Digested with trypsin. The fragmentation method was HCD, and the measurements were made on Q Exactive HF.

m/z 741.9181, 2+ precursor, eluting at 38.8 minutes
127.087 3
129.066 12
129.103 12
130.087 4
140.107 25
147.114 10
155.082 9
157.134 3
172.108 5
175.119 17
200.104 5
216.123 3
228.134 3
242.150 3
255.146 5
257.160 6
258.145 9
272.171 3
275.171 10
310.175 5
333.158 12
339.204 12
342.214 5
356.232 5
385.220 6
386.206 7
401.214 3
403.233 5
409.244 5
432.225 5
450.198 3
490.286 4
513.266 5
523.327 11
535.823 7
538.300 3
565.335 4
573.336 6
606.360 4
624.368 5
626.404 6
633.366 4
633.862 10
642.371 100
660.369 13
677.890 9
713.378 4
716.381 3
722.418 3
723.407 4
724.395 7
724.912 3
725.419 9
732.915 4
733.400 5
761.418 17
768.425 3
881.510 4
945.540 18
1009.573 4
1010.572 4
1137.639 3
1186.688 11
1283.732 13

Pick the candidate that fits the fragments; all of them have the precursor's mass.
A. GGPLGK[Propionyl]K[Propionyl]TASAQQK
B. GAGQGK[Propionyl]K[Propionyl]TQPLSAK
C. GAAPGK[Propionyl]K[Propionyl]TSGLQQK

C, that is, GAAPGK[Propionyl]K[Propionyl]TSGLQQK. Matched b and y ion counts: 4 for A, 3 for B and 16 for C.

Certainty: 90%
Peak identities: int. PG-CO = 127.087 | b(2) = 129.066 | y(1)-H2O = 129.103 | y(1)-NH3 = 130.087 | y(1) = 147.114 | int. PG = 155.082 | a(3) = 172.108 | b(3) = 200.104 | int. GK[Propionyl] = 242.150 | y(2)-H2O = 257.160 | y(2)-NH3 = 258.145 | y(2) = 275.171 | int. PGK[Propionyl] = 339.204 | y(3)-H2O = 385.220 | y(3)-NH3 = 386.206 | y(3) = 403.233 | int. PGK[Propionyl]K[Propionyl] = 523.327 | b(6) = 538.300 | y(9)(2+) = 565.335 | y(5) = 573.336 | y(11)-H2O(2+) = 633.366 | y(11)-NH3(2+) = 633.862 | y(11)(2+) = 642.371 | y(6) = 660.369 | y(12)(2+) = 677.890 | b(7) = 722.418 | parent-H2O(2+) = 732.915 | parent-NH3(2+) = 733.400 | y(7) = 761.418 | y(8) = 945.540 | y(10) = 1186.688 | y(11) = 1283.732